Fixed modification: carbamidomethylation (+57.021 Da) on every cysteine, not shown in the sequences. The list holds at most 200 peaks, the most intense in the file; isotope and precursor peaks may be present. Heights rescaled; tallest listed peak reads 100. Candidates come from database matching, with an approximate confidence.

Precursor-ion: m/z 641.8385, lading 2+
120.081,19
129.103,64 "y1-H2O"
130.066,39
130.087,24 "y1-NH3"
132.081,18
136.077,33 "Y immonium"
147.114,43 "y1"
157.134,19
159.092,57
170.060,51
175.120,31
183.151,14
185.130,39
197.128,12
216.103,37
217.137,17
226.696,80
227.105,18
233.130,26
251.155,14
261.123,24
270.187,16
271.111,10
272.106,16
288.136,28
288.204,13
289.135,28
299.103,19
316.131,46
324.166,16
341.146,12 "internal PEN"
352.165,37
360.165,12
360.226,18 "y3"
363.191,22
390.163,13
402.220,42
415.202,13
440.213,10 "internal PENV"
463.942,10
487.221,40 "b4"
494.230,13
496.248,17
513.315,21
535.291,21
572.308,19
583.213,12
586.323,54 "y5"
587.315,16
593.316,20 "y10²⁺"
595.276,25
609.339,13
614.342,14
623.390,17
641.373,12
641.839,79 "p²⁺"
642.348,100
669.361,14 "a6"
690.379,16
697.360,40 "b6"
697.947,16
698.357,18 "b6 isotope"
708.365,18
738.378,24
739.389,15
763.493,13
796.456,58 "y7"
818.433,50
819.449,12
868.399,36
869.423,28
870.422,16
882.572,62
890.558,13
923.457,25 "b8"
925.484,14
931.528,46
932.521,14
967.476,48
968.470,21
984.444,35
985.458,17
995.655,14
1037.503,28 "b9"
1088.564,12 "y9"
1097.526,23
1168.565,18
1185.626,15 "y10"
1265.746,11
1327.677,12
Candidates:
#1 PPYEPLPENVK [near certain, 99%]
Elemental formula: C60H91N13O18
Mass error: +1.5 ppm
Share of listed intensity explained: 26%
Bonds covered: 7 of 10
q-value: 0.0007
Neutral mass: 1281.662 Da
Cleavage: one end was not made by the enzyme

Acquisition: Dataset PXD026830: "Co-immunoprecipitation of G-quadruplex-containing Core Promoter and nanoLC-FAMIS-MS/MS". The sample is from Homo sapiens. The sample: strain: HEK293T; material: nuclear extract; extract: pull-down with biotinylated G4-containing core promoter DNA; treatment: vehicle (DMSO). Protease for the digest: trypsin. Measured on Orbitrap Exploris 480 (HCD).